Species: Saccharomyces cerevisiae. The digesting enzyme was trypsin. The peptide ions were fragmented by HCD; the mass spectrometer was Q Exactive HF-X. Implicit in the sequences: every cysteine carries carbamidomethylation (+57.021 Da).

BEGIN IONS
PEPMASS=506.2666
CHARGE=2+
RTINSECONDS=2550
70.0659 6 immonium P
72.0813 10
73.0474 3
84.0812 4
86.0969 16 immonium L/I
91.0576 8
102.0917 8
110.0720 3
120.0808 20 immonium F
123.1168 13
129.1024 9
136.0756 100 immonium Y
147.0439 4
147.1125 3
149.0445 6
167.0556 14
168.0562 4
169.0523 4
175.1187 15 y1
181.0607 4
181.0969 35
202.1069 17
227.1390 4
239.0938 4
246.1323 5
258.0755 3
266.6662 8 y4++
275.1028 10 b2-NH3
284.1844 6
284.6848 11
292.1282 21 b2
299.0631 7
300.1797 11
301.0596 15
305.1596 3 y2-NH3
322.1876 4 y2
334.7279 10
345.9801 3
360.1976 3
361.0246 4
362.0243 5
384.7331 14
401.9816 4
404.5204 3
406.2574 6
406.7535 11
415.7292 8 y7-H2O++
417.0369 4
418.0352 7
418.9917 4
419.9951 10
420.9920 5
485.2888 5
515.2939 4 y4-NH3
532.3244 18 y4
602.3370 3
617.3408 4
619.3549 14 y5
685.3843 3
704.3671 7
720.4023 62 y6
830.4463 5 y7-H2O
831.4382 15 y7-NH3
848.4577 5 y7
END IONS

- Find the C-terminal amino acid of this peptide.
  Residue: arginine (R).

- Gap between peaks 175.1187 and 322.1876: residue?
  The gap is 147.0689, which matches phenylalanine (F), residue mass 147.0684.

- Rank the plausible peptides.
  YQTSPIFR
How sure: 99%

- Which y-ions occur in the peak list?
  y1, y2, y4, y5, y6 and y7.

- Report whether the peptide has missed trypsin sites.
  Missed cleavages: none.

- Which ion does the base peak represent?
  m/z 136.0756 represents immonium Y, namely the immonium ion of tyrosine.